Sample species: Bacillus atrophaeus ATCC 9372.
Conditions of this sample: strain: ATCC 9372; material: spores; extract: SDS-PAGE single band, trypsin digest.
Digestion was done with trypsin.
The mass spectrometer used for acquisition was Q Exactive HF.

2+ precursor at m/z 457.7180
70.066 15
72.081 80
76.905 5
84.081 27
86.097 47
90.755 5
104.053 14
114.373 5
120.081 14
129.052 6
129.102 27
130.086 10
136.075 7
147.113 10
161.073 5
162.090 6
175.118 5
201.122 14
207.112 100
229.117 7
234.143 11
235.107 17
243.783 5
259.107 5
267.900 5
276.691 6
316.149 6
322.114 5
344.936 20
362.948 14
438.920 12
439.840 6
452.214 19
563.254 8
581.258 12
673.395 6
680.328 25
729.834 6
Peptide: SFVESMSK 0.99
Mods: none | Calculated mass: 913.4215 Da | Precursor error: -0.1 ppm | Share of listed intensity explained: 67% | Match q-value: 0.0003 | Neutral mass: 913.421 Da
Peak identities: imm(V) at 72.081, imm(K-NH3) at 84.081, imm(M) at 104.053, imm(F) at 120.081, y1-H2O at 129.102, y1-NH3 at 130.086, y1 at 147.113, int VE-CO at 201.122, a2 at 207.112, int VE at 229.117, y2 at 234.143, b2 at 235.107, int VES at 316.149, y4 at 452.214, y5-H2O at 563.254, y5 at 581.258, y6 at 680.328